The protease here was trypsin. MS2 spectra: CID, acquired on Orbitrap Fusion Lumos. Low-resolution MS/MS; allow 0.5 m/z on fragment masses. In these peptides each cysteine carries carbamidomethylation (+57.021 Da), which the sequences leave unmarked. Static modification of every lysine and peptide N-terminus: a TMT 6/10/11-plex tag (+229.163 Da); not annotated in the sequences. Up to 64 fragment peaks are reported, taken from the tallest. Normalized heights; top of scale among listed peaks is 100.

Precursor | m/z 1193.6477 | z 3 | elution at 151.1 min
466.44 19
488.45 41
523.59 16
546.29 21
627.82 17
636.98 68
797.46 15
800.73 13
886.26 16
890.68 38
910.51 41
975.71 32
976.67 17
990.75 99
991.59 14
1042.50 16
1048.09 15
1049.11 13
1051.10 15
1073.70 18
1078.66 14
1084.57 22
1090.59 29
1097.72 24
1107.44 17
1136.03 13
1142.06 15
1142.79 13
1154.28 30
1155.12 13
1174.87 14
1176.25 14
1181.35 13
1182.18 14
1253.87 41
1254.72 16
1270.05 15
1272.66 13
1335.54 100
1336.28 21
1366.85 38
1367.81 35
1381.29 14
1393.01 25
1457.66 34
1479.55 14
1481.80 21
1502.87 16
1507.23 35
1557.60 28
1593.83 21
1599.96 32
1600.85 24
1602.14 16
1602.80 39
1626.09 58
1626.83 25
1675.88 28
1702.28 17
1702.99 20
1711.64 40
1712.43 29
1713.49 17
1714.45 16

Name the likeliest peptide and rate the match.
VHTVEDYQAIVDAEWNILYDKLEK, confident

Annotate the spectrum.
mz,ion
466.44,b2
636.98,b9^2
800.73,b12^2
890.68,y18^3 or y10^2
910.51,b6
975.71,y4
976.67,y4 iso1
990.75,y12^2
1048.09,y13^2
1073.70,b7 or y5-NH3
1084.57,y23^3
1090.59,y5
1097.72,y14^2
1107.44,b17^2
1154.28,y15^2
1253.87,y6 or y17^2
1272.66,b9
1335.54,y18^2
1366.85,y7
1367.81,y7 iso1
1393.01,y19^2
1457.66,y20^2
1507.23,y21^2
1557.60,y22^2
1599.96,b12
1600.85,b12 iso1
1602.80,b23^2
1626.09,y23^2